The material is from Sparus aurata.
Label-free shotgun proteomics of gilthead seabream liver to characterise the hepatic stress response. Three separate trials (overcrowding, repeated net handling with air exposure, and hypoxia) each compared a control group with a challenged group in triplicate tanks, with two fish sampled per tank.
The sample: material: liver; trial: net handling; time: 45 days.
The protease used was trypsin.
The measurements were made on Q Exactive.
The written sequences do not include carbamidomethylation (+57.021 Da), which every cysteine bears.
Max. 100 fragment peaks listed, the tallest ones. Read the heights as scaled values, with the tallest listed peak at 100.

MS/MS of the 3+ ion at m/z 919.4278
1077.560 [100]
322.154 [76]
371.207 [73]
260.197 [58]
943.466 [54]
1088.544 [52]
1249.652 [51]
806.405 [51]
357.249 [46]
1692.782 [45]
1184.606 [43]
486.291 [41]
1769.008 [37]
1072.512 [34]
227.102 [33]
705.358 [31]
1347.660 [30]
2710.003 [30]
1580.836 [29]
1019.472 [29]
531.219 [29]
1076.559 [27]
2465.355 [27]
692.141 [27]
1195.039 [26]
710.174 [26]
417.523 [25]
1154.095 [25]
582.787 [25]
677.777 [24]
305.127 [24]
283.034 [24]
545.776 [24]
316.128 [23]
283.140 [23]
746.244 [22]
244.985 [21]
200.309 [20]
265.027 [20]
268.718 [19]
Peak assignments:
260.20,y(2)
357.25,y(3)
705.36,y(6)
806.41,y(7)
943.47,y(8)
1184.61,y(10)
1347.66,y(11)
1692.78,y(14)
371.21,b(3)
Call: AIWYWGSAEGCQYLQHTCTSPLK, highly likely
Chemical formula: C124H178N32O36S2; Theoretical neutral mass: 2755.2523 Da; Explained intensity: 30%; Backbone bonds with an ion: 9 of 22; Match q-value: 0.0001; Residues the ladder does not order: A1-W3, Y4-E9, G10-Q12, L14-Q15, C18-S20, L22-K23